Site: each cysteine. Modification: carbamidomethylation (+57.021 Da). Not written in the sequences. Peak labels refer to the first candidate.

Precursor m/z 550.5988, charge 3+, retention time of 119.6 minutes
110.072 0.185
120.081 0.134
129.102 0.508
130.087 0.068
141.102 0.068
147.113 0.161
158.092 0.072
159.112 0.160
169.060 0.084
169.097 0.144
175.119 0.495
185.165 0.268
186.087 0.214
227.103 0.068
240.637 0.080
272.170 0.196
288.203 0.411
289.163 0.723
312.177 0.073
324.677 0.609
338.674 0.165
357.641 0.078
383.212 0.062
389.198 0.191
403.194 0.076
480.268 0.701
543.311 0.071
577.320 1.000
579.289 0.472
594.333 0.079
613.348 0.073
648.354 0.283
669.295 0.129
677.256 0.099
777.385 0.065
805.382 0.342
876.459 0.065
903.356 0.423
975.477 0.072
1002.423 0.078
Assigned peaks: 175.119 [y1 +R], 312.177 [y2 +H], 383.212 [y3 +A], 480.268 [y4 +P], 240.637 [y4^2+], 577.320 [y5 +P], 289.163 [y5^2+], 648.354 [y6 +A], 324.677 [y6^2+], 876.459 [y8 +EV], 677.256 [b5], 903.356 [b7 +PE], 1002.423 [b8 +V], 158.092 [y1-NH3], 579.289 [b5-H3PO4], 338.674 [b6-H3PO4^2+], 805.382 [b7-H3PO4], 403.194 [b7-H3PO4^2+], 975.477 [b9-H3PO4], 141.102 [int. AP-CO], 169.097 [int. AP], 227.103 [int. PE], 110.072 [imm H]
Best hit: [-17.0265]-QERLS[+79.9663]PEVAPPAHR
Confidence: confident, 99%
Modifications: cyclisation to pyroglutamate on the N-terminus and phosphorylation on S5; Formula: C68H109N22O24P; Theoretical neutral mass: 1648.7723 Da; Bond coverage: 9 of 13; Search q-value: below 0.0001; Organism: Homo sapiens; Precursor neutral mass: 1648.775 Da; Residues the ladder does not order: Q1-S5

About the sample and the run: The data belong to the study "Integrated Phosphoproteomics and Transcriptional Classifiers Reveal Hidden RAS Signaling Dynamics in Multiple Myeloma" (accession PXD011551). The analysed material came from Homo sapiens. Experimental condition: health: multiple myeloma; strain: AMO-1; extract: phosphopeptide enrichment (Fe3+-IMAC). Digestion enzyme: trypsin. The fragmentation method was HCD, and the measurements were made on Q Exactive Plus.